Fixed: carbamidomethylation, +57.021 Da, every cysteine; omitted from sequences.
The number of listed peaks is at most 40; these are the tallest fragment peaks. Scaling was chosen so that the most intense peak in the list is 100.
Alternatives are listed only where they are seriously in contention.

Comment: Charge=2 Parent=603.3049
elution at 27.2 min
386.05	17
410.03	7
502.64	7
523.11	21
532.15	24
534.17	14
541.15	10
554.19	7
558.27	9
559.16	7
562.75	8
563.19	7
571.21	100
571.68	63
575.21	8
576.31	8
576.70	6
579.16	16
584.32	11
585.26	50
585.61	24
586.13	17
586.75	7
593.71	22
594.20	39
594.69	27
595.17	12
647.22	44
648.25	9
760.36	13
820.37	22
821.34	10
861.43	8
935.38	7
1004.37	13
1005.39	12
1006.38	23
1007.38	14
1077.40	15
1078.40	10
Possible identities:
1. KAADQIWM(ox)AR, 95%
Formula: C52H84N16O15S | Calculated monoisotopic mass: 1204.6023 Da | Mass error: -5.8 ppm | Intensity explained: 23% | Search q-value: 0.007 | Measured neutral mass: 1204.595 Da
Peaks accounted for:
594.20  p-H2O²⁺
1006.38  y8
820.37  y6
386.05  b4
579.16  y4
1077.40  y9
1007.38  y8 iso1
821.34  y6 iso1
1078.40  y9 iso1
935.38  y7

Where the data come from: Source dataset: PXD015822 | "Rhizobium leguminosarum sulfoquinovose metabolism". This one is from Rhizobium cf. leguminosarum. The sample: material: whole cell lysate; treatment: sulfoquinovose. Enzyme: trypsin. The mass spectrometer used was LTQ Orbitrap Elite, with CID as the fragmentation method. Fragment masses are of low resolution, good to about 0.5 m/z.